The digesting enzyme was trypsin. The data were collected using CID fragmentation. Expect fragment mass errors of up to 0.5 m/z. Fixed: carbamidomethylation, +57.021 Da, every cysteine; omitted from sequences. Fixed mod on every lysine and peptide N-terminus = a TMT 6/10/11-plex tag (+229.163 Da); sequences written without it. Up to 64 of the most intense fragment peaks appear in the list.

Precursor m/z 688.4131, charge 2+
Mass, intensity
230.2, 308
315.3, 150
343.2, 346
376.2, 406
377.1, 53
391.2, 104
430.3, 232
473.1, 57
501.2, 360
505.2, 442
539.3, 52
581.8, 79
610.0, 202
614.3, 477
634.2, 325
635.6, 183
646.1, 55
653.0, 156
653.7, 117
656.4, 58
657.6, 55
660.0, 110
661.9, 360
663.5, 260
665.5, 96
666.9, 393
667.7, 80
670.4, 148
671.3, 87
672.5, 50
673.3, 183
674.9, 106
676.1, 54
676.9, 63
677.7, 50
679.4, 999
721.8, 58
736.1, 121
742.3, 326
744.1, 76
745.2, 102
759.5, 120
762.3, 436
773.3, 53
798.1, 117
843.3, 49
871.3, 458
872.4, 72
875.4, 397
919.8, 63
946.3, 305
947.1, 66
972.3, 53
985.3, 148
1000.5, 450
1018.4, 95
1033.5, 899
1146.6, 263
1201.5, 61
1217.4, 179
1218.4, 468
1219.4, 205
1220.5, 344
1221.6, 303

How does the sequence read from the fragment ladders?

The precursor at m/z 688.4131, charge 2+, has a neutral mass of 1374.812 Da.

With water plus a proton (19.018) as the starting point, the y ladder from the C-terminus reads:
y1 376.2: +357.2 = K(+229.16)
y2 505.2: +129.0 = E
y3 634.2: +129.0 = E
y4 762.3: +128.1 = Q
y5 875.4: +113.1 = L/I
y6 946.3: +70.9 = A
y7 1033.5: +87.2 = S
Last y ion to whole peptide (MH+): 342.3 = L/I with the terminal +229.16

From a start of one proton (1.007), the b ions read from the N-terminal end:
b1 343.2: +342.2 = L/I with the terminal +229.16
b2 430.3: +87.1 = S
b3 501.2: +70.9 = A
b4 614.3: +113.1 = L/I
b5 742.3: +128.0 = Q
b6 871.3: +129.0 = E
b7 1000.5: +129.2 = E
The whole peptide (MH+ - H2O) lies 357.3 above the last b ion, matching K(+229.16)

The peptide matched here is LSALQEEK; its mass is calculated as 1374.812 Da. Telling L from I takes more than these masses.

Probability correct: 99%
Peak annotations:
315.3	a1+
343.2	b1+
376.2	y1+
377.1	y1+ isotope
430.3	b2+
473.1	a3+
501.2	b3+
505.2	y2+
614.3	b4+
634.2	y3+
679.4	precursor-H2O++
742.3	b5+
762.3	y4+
871.3	b6+
872.4	b6+ isotope
875.4	y5+
946.3	y6+
947.1	y6+ isotope
1000.5	b7+
1033.5	y7+